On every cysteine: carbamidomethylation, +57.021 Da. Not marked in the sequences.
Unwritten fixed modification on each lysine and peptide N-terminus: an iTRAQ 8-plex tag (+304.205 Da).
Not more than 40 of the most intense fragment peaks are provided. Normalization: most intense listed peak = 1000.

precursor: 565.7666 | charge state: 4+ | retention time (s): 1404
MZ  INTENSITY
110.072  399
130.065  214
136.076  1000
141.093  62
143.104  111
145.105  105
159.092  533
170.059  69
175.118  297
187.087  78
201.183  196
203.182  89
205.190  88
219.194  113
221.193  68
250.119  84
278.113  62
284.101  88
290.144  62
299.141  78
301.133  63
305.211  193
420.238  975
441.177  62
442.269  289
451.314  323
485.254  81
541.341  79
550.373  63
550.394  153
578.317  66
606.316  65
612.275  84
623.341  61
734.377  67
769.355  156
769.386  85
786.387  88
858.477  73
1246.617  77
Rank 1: DWQNYYYHPQDRDR
Posterior probability: 0.90
Next best: none in contention
Chemical formula: C94[13C]7H138N29[15N]O30 | Error: -1.2 ppm | Protein's organism: Felis catus | Neutral mass: 2259.037 Da | Order taken from the database: N4-H8, P9-R12
Matched peaks:
175.118,y(1)
290.144,y(2)
786.387,y(6)
420.238,b(1)
606.316,b(2)
734.377,b(3)
769.355,y(6)-NH3
578.317,a(2)
250.119,int NY-CO
278.113,int NY
441.177,int NYY
612.275,int PQDRD
110.072,Imm-H
136.076,Imm-Y
159.092,Imm-W
305.211,whole tag

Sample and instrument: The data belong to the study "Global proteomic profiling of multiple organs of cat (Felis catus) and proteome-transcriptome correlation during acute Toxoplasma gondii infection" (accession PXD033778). Material from Felis catus was analysed. Cleaved with trypsin. The data come from TripleTOF 5600.